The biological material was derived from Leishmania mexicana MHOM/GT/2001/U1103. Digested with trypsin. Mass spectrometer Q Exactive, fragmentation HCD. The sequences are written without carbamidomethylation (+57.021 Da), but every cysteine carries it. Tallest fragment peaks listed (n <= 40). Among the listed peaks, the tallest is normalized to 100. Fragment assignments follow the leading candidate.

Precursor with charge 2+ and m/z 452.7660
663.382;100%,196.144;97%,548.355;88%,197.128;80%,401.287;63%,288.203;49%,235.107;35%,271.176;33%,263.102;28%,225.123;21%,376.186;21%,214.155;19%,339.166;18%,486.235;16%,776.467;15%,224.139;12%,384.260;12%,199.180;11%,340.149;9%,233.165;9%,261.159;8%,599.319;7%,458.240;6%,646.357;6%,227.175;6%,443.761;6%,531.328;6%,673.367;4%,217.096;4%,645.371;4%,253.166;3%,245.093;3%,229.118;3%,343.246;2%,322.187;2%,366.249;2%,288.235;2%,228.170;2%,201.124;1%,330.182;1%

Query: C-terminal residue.
R, that is, arginine.

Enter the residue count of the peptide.
Peptide length = 7 residues.

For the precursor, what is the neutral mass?
The calculation (m/z − 1.00728) × 2 returns 903.517 Da.

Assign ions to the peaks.
ion	m/z
int LL-CO	199.180
int LD-CO	201.124
a2	214.155
b2-H2O	224.139
b2-NH3	225.123
int LL	227.175
int LD	229.118
int FL-CO	233.165
int DF-CO	235.107
int FL	261.159
int DF	263.102
y2-NH3	271.176
y2	288.203
b3-H2O	339.166
b3-NH3	340.149
int LDF	376.186
y3-NH3	384.260
y3	401.287
p-H2O++	443.761
b4-H2O	486.235
y4-NH3	531.328
y4	548.355
b5-H2O	599.319
y5-H2O	645.371
y5-NH3	646.357
y5	663.382
y6	776.467

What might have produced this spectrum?
QLDFLLR 0.99

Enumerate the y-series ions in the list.
y2, y3, y4, y5 and y6.